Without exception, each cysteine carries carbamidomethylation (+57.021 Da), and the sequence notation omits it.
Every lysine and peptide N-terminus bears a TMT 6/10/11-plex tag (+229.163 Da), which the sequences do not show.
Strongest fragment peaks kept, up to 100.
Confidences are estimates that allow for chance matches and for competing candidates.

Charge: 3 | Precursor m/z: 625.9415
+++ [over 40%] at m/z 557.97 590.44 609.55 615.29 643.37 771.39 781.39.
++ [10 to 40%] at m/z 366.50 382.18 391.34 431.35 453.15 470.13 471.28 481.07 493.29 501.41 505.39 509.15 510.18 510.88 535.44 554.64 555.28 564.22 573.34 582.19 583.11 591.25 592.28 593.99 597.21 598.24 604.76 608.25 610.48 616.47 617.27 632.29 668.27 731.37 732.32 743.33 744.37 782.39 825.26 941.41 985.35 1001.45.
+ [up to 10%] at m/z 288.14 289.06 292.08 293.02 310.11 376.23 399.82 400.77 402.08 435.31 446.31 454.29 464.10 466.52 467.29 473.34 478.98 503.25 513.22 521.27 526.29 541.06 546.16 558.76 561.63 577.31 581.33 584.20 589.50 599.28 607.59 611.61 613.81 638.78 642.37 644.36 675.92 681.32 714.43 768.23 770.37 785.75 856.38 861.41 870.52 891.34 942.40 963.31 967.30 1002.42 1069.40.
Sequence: CIEVCCGSVM(ox)EMR
How sure: highly likely, 85%
Modifications: oxidation on M10
Molecular formula: C70[13C]4H127N20[15N]O25S5
Mass error: +0.4 ppm
Cleavages seen: 10 of 12
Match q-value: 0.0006
Species: Mus musculus
Neutral mass: 1874.803 Da
Order not fixed by the main ion series: C1-I2, M12-R13
Fragment matches:
y3	435.31
y4	582.19
y5	681.32
y6	768.23
y7	825.26
y8	985.35
y8 2+	493.29
y9 2+	573.34
b2	503.25
b3	632.29
b4	731.37
b5	891.34
b6 2+	526.29
b7 2+	554.64
b11 2+	785.75
y2-H2O	288.14
y4-H2O or y9-H2O 2+	564.22
b4 isotope	732.32

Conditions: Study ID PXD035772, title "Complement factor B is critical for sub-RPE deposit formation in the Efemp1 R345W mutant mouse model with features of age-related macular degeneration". The sample was taken from Mus musculus. Proteins were digested with trypsin. Setup: Orbitrap Fusion Lumos, CID. Expect fragment mass errors of up to 0.5 m/z.